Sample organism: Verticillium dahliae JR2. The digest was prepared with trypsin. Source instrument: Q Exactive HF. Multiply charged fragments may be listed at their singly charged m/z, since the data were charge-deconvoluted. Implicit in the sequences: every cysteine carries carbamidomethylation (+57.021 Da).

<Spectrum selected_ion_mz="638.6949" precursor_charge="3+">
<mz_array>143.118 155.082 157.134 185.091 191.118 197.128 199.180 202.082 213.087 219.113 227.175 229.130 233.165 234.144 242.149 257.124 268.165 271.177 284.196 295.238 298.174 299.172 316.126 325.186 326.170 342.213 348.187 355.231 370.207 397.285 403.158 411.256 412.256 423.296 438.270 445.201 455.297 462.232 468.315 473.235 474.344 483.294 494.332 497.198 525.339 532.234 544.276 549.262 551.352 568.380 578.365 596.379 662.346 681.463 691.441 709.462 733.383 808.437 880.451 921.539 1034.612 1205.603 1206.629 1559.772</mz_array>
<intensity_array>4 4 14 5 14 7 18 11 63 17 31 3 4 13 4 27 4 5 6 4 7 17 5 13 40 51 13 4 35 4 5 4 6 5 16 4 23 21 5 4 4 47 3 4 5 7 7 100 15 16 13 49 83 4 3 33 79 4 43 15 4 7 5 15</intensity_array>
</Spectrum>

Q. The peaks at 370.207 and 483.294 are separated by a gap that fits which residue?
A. The step is 113.087; leucine or isoleucine (L/I) has residue mass 113.084 and matches it.

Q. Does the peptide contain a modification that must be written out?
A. No.

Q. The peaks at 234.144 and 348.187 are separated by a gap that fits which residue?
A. Between the peaks lies a gap of 114.043, matching asparagine (N), for which the residue mass is 114.043.

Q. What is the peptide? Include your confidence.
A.
- AGAGIILIPDIFAISNNSK, probability 99%

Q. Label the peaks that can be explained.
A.
ion	m/z
y2+	234.14
y3+	348.19
y4+	462.23
y5+	549.26
y6+	662.35
y7+	733.38
y8+	880.45
b4+	257.12
b5+	370.21
b6+	483.29
b7+	596.38
b8+	709.46
b10+	921.54
y4-NH3+	445.20
y5-NH3+	532.23
b7-H2O+	578.37
a4+	229.13
a5+	342.21
a6+	455.30
a7+	568.38
a8+	681.46
internal PD-CO	185.09
internal FA-CO	191.12
internal II-CO	199.18
internal SN	202.08
internal PD	213.09
internal FA	219.11
internal II	227.18
internal AGI	242.15
internal GII	284.20
internal GAGI	299.17
internal SNN	316.13
internal IPD	326.17
internal AGII	355.23
internal SNNS	403.16
internal PDIF	473.24
internal PDIFA	544.28

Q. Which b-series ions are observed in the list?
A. b4, b5, b6, b7, b8 and b10.

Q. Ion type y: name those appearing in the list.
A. y2, y3, y4, y5, y6, y7 and y8.

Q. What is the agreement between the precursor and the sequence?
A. The m/z calculates to 638.6947, so the error is +0.3 ppm.